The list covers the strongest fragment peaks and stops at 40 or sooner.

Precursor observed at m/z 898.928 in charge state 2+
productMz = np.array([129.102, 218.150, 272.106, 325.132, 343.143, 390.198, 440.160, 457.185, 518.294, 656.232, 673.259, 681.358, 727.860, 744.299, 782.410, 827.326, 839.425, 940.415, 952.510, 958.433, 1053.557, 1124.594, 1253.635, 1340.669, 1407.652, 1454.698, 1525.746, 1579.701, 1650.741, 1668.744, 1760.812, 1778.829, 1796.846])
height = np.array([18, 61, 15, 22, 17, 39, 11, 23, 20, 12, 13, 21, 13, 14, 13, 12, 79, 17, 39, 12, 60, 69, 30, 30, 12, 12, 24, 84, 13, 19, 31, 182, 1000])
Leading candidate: C[Pyro-carbamidomethyl]KANSEATLGTYKGDAK
Estimated probability: 75%
Observed mass: 1795.841 Da
Matched peaks:
  129.102 y1-H2O
  218.150 y2
  272.106 b2
  325.132 b3-H2O
  343.143 b3
  390.198 y4
  440.160 b4-NH3
  457.185 b4
  518.294 y5
  656.232 b6-NH3
  673.259 b6
  681.358 y6
  727.860 y14++
  744.299 b7
  782.410 y7
  839.425 y8
  940.415 b9-H2O
  952.510 y9
  958.433 b9
  1053.557 y10
  1124.594 y11
  1253.635 y12
  1340.669 y13
  1407.652 b13
  1454.698 y14
  1525.746 y15
  1579.701 b15
  1650.741 b16
  1796.846 p

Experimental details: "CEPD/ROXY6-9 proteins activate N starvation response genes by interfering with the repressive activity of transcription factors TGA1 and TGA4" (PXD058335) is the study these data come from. In terms of species, the sample is from Arabidopsis thaliana. Sample conditions: strain: Col-0; material: root; treatment: biotin 150 µM, 1 h; extract: streptavidin pull-down of biotinylated proteins. Protease: trypsin. MS used: Q Exactive HF. Fragment m/z values are singly charged equivalents where a charge could be assigned, and as recorded otherwise.